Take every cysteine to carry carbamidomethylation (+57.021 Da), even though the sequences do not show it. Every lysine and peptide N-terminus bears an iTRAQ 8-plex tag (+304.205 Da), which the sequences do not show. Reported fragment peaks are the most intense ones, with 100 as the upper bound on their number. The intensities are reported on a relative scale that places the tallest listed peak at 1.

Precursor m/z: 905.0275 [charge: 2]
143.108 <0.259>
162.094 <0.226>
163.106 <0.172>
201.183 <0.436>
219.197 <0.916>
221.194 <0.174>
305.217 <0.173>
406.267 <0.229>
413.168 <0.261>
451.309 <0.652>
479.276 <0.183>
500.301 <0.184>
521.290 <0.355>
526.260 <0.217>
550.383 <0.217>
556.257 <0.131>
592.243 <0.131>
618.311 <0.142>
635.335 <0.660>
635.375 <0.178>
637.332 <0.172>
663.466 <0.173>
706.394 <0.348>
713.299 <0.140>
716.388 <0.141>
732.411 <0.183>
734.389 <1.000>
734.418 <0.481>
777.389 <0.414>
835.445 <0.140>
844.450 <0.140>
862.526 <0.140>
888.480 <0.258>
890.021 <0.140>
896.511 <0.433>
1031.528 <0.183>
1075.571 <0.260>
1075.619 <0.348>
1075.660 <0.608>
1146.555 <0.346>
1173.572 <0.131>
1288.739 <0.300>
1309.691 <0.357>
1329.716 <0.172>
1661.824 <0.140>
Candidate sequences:
1. TDNVPAEDIVK | 99%
Modifications: only the fixed ones; Chemical formula: C65[13C]14H133N19[15N]2O26; Monoisotopic mass: 1808.0141 Da; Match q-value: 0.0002; Precursor neutral mass: 1808.040 Da
What each peak is:
y2+: 550.383
y3+: 663.466
y7+: 1075.619
y9+: 1288.739
b1+: 406.267
b2+: 521.290
b3+: 635.335
b4+: 734.389
b7+: 1031.528
b8+: 1146.555
b3-NH3+: 618.311
b4-H2O+: 716.388
parent-NH3++: 896.511
int. PAED: 413.168

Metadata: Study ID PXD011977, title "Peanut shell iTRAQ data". In terms of species, the sample is from Arachis hypogaea. Recorded for this sample: run type: fraction series; material: shell; extract: high-pH reversed-phase peptide fraction; itraq channels: mixed treatment conditions. Proteins were digested with trypsin. Instrument | TripleTOF 5600.